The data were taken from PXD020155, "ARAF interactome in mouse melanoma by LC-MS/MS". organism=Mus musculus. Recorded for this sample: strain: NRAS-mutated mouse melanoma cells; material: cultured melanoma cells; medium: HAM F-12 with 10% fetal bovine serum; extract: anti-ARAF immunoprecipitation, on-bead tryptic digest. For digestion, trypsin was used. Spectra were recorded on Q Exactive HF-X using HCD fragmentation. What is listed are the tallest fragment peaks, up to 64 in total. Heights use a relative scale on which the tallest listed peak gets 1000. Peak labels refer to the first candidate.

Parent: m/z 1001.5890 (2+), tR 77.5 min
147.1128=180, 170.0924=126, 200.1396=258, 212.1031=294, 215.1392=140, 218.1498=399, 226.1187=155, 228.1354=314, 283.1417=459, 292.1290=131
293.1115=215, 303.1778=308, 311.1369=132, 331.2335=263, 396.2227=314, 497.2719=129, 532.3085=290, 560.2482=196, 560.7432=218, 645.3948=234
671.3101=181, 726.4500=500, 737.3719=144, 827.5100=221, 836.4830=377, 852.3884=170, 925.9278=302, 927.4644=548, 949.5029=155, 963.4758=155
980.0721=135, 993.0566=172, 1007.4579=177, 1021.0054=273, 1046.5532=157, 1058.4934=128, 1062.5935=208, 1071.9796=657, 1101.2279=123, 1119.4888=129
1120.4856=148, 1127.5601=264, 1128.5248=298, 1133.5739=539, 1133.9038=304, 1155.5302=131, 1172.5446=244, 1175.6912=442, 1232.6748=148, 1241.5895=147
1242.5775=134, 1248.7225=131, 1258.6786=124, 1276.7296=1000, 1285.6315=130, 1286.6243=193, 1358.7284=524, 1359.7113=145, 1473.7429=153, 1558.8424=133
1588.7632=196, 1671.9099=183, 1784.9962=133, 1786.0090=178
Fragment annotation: 147.11 = y1+ +K | 218.15 = y2+ +A | 331.23 = y3+ +L | 726.45 = y7+ | 827.51 = y8+ +T | 949.50 = b8+ | 1062.59 = b9+ +L | 1175.69 = b10+ +L | 1276.73 = b11+ +T | 1558.84 = b14+ +PAN | 1671.91 = b15+ +L | 836.48 = b15++ | 1785.00 = b16+ +L | 200.14 = y2-H2O+ | 1248.72 = a11+ | 993.06 = p-NH3++ | 283.14 = PAN internal | 396.22 = PANL internal | 1786.01 = b16+ 13C
Proposed peptides:
  TTLRYSVQLLTPANLLAK - 0.90
Modified residues: none
Formula: C91H156N24O26
Monoisotopic mass: 2001.1623 Da
Precursor error: +0.6 ppm
Intensity explained: 36%
Backbone bonds with an ion: 8 of 17
Species: Mus musculus
Precursor neutral mass: 2001.163 Da